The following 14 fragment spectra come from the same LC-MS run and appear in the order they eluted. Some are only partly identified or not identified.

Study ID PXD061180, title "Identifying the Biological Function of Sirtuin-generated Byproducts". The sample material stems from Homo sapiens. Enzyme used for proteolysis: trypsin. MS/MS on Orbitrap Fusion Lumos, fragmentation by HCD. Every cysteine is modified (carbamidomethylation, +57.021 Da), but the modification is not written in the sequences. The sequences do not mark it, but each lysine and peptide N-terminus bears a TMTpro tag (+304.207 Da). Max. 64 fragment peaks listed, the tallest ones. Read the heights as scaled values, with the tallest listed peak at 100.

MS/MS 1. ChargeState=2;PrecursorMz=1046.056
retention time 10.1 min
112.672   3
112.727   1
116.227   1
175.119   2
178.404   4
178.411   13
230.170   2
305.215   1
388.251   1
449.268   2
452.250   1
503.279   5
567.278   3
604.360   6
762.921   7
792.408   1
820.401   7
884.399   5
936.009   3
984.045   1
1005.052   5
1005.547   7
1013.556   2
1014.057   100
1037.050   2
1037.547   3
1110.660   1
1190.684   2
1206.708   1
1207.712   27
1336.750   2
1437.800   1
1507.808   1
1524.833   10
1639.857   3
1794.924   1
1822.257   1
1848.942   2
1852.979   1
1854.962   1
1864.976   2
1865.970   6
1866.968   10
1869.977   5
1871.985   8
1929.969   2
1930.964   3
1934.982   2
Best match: unknown

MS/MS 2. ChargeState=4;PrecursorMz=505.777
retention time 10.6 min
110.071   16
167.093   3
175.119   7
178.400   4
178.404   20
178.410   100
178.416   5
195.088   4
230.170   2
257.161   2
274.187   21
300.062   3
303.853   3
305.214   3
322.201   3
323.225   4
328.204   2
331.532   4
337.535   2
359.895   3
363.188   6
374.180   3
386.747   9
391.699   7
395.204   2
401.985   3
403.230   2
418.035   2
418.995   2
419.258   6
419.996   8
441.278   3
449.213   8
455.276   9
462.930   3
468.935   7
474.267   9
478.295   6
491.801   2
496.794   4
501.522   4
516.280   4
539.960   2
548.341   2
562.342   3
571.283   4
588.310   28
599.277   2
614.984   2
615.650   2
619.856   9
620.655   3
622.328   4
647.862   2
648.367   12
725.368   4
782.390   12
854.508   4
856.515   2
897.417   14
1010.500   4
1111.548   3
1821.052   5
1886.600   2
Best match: unidentified

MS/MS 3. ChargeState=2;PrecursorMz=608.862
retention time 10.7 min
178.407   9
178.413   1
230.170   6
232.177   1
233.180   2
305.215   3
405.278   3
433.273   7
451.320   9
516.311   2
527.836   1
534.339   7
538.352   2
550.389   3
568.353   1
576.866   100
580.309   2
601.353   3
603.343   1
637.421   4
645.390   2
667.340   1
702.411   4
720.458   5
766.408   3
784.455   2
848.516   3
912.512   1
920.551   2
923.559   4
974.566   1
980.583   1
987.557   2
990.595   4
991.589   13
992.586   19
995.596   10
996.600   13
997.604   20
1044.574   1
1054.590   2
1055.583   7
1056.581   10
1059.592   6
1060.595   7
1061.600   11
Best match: QM[+15.9949]VLLHR - about even, 45%
Assigned peaks:
m/z 576.866: prec-CH4SO++
m/z 433.273: b1+
m/z 720.458: y6-CH4SO+
m/z 637.421: y5+
m/z 305.215: cleaved tag
m/z 405.278: a1+
m/z 516.311: b2-CH4SO+
m/z 580.309: b2+
m/z 538.352: y4+
m/z 784.455: y6+

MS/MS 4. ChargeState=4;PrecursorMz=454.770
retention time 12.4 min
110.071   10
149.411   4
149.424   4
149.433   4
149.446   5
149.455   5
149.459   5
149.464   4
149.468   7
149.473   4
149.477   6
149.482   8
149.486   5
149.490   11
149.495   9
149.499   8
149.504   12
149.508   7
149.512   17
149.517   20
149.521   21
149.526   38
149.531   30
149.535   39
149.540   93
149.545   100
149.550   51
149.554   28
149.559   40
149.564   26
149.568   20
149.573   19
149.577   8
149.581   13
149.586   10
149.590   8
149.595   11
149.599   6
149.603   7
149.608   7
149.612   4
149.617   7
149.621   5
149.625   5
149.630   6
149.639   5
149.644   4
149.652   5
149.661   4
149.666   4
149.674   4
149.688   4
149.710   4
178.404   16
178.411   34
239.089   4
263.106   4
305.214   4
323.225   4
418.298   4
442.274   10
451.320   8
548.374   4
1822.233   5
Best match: none found

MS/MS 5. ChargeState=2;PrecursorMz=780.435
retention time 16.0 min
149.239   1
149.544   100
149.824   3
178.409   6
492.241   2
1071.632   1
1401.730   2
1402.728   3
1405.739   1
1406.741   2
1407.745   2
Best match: not identified

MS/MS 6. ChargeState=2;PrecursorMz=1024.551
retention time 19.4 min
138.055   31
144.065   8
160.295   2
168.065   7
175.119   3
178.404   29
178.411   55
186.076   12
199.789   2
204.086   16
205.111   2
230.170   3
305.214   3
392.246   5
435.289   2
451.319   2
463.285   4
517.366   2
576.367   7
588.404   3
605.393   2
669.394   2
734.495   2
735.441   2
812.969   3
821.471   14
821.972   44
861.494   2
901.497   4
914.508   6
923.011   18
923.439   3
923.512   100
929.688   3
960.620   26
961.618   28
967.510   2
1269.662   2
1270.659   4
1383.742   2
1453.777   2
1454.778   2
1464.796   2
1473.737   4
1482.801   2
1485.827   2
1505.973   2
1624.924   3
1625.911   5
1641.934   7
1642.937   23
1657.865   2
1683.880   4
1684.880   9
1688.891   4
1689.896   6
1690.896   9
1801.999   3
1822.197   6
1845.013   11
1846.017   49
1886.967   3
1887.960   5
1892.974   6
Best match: no confident match

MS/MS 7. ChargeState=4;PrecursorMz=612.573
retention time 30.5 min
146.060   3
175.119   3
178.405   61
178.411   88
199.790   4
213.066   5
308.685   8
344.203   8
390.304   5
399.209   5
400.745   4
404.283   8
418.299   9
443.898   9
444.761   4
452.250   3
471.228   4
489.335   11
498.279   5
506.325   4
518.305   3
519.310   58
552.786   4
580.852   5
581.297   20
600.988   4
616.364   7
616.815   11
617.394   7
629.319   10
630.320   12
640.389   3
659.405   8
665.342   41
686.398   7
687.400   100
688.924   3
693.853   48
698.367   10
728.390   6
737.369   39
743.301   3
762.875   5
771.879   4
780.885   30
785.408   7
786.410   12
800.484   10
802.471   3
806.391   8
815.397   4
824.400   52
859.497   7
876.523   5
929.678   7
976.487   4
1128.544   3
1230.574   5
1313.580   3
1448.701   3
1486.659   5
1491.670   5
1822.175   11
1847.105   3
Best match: not identified

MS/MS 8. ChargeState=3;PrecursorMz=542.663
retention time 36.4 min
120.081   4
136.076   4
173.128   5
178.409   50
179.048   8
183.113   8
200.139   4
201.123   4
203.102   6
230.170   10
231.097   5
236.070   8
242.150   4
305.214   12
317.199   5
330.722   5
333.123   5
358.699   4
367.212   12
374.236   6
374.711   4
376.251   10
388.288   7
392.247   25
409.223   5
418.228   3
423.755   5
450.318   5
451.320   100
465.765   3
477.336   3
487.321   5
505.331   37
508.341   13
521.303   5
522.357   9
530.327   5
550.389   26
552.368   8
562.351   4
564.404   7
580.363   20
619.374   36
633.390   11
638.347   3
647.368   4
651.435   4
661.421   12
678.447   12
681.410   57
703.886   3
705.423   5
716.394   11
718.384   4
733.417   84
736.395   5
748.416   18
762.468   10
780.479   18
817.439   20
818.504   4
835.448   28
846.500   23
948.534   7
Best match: SINNLVTEK - almost certain, 99%
Monoisotopic mass: 1624.9645 Da
Bonds covered: 8 of 8
Assigned peaks:
m/z 451.320: y1+
m/z 733.417: b4+
m/z 681.410: y3+
m/z 505.331: b2+
m/z 619.374: b3+
m/z 392.247: b1+
m/z 846.500: b5+
m/z 580.363: y2+
m/z 780.479: y4+
m/z 305.214: cleaved tag
m/z 716.394: b4-NH3+
m/z 762.468: y4-H2O+
m/z 183.113: int. VT-H2O
m/z 203.102: int. TE-CO
m/z 705.423: a4+
m/z 173.128: int. VT-CO
m/z 487.321: b2-H2O+
m/z 231.097: int. TE
m/z 562.351: y2-H2O+
m/z 201.123: int. VT
m/z 818.504: a5+
m/z 477.336: a2+

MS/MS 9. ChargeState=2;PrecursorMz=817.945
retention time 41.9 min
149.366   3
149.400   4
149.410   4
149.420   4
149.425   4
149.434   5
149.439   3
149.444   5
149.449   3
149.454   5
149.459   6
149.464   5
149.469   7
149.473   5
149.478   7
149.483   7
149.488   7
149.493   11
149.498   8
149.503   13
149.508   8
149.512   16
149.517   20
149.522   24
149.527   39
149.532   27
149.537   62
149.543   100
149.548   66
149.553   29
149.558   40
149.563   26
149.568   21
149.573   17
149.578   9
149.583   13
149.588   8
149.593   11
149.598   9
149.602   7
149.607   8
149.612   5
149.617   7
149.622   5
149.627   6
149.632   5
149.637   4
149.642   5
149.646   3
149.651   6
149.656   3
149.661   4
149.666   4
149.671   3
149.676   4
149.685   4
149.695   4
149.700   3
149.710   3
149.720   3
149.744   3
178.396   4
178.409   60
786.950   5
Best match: no confident match

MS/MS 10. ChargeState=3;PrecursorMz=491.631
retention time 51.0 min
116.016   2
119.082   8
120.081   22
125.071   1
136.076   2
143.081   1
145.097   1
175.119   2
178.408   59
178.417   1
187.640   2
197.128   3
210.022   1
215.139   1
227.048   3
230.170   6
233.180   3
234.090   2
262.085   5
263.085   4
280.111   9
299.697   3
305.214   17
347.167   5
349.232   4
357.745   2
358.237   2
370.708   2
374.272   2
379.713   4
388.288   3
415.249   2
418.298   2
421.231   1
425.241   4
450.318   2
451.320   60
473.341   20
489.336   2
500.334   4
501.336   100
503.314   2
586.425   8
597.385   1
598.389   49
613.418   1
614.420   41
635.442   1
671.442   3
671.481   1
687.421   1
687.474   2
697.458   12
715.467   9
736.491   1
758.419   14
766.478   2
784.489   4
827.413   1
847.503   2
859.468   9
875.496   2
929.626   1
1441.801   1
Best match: not identified

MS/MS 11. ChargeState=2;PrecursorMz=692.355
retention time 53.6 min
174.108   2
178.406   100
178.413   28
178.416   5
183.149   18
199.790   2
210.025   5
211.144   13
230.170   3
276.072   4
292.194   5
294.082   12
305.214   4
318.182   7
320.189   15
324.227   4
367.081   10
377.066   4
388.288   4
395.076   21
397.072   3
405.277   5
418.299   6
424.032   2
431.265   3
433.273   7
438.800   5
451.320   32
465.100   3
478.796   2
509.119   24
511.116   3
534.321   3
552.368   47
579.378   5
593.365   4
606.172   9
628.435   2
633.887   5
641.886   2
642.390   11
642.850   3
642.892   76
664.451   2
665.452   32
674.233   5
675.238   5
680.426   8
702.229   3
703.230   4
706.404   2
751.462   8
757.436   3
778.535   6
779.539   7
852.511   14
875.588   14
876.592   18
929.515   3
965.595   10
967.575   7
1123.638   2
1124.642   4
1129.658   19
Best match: no reliable match

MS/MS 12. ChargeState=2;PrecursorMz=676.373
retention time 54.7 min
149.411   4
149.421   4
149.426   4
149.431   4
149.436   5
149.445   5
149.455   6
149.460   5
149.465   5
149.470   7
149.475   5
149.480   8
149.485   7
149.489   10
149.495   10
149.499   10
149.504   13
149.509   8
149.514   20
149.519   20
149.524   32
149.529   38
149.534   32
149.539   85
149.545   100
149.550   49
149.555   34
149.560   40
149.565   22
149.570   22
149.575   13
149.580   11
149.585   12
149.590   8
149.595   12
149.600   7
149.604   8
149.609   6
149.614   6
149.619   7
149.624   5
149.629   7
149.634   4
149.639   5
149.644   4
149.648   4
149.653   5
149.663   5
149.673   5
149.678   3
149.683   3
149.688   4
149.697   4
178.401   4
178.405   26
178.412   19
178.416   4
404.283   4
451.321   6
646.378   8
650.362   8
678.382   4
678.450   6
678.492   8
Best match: unidentified

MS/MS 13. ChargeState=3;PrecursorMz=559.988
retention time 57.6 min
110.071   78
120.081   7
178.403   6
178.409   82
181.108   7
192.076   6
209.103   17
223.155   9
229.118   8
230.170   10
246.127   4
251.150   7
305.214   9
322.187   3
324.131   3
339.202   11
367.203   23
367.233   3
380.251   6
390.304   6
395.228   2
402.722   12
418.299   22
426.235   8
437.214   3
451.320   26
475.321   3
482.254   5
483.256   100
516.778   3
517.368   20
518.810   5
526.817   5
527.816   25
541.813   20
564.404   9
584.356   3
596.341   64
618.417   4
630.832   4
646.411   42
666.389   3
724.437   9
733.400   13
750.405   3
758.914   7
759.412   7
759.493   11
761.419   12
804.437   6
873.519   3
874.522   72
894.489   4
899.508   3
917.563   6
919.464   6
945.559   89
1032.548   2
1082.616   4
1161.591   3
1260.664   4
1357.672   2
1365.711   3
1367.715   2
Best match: none found

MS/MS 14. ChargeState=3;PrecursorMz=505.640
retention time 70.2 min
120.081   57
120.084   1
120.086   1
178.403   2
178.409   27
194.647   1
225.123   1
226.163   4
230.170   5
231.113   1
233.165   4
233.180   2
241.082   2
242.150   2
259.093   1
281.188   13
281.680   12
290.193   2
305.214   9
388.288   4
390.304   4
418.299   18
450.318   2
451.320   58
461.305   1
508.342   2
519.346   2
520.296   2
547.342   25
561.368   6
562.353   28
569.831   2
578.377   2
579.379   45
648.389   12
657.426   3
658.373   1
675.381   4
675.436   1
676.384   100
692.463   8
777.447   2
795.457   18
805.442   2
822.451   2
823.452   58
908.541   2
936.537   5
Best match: LEEFLQK - more likely than not, 70%; IEEFIQK - less likely, 15%
The sequence fits with Ile and with Leu.
Assigned peaks (first sequence):
m/z 676.384: b3+
m/z 823.452: b4+
m/z 451.320: y1+
m/z 120.081: imm. F
m/z 579.379: y2+
m/z 562.353: y2-NH3+
m/z 547.342: b2+
m/z 418.299: b1+
m/z 795.457: a4+
m/z 281.680: y2-NH3++
m/z 648.389: a3+
m/z 305.214: cleaved tag
m/z 692.463: y3+
m/z 561.368: y2-H2O+
m/z 936.537: b5+
m/z 390.304: a1+
m/z 226.163: y1++
m/z 242.150: int. LQ
m/z 805.442: b4-H2O+
m/z 290.193: y2++
m/z 908.541: a5+
m/z 519.346: a2+
m/z 241.082: int. EE-H2O
m/z 658.373: b3-H2O+
m/z 259.093: int. EE
m/z 675.436: y3-NH3+